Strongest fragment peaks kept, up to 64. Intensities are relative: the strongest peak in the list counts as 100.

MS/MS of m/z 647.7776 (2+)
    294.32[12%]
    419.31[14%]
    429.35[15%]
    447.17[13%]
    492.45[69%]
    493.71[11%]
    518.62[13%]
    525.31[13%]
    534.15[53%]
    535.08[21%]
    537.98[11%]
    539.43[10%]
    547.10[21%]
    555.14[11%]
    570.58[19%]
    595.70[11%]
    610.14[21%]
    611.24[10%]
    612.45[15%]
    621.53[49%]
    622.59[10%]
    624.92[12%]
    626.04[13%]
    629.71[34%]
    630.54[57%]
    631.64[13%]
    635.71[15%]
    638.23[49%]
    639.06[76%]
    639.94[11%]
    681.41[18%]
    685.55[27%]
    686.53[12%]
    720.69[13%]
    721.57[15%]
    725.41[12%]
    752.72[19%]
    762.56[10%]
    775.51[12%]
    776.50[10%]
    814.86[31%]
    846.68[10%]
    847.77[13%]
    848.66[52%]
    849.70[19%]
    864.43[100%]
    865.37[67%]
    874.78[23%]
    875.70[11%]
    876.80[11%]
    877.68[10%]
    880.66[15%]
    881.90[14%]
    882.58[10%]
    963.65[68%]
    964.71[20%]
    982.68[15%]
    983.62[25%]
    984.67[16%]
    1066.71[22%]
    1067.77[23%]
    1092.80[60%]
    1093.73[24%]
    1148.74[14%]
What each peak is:
m/z 294.32: y2 +FK
m/z 570.58: y4 +YL
m/z 685.55: y5 +D
m/z 848.66: y6 +Y
m/z 963.65: y7 +D
m/z 1092.80: y8 +E
m/z 547.10: y8++
m/z 447.17: b4
m/z 725.41: b6 +YD
m/z 1148.74: b9 +YLF
m/z 429.35: b4-H2O
m/z 983.62: b8-H2O
m/z 419.31: a4
m/z 639.06: precursor-H2O++
m/z 686.53: y5 iso1
m/z 849.70: y6 iso1
m/z 964.71: y7 iso1
m/z 984.67: b8-H2O iso1
m/z 1093.73: y8 iso1
Putative peptide: SDEDYDYLFK (prob. 95%)
Elemental formula: C59H79N11O22
Share of listed intensity explained: 34%
Backbone bonds with an ion: 7 of 9
From protein: Rab family GTPase (Rab11;A1b-1, D8RE14)
Position in protein: 5-14
Precursor neutral mass: 1293.541 Da
Stretches of unproven order: S1-D2, Y7-L8

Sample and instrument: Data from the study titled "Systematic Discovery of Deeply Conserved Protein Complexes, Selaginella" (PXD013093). This sample is of Selaginella moellendorffii origin. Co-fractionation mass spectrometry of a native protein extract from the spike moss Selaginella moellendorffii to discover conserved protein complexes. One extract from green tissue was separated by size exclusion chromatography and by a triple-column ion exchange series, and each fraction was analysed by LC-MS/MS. Recorded for this sample: run type: fraction series; material: green tissue; extract: native protein extract, size exclusion chromatography; fraction: SEC fraction 05. The protein sample was treated with trypsin for digestion. Which instrument? Orbitrap Fusion Lumos. Fragment masses are of low resolution, good to about 0.5 m/z.